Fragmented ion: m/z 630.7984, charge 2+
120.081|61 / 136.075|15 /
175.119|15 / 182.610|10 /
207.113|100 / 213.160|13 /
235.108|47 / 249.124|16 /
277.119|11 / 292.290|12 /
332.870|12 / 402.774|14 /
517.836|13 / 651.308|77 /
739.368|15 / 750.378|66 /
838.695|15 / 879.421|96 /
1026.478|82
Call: SFFEVFAEER
Reliability: secure
Modifications: none | Monoisotopic mass: 1259.5823 Da | Precursor mass error: -0.0 ppm | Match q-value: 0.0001 | Order not fixed by the main ion series: S1-F2, F6-E9
Fragment ions: immonium F (120.081); y1 (175.119); a2 (207.113); b2 (235.108); internal-FE-CO (249.124); internal-FE (277.119); y5 (651.308); y6 (750.378); y7 (879.421); y8 (1026.478)

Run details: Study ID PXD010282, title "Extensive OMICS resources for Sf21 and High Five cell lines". Species in the dataset: Spodoptera frugiperda and Trichoplusia ni. Recorded for this sample: strain: High Five; material: cells; extract: tryptic peptides, high pH reversed-phase prefractionated; method: MaxQuant Andromeda peak list, HCD FTMS. Digestion: trypsin. Fragment peaks have been charge-reduced to 1+ wherever their charge could be determined.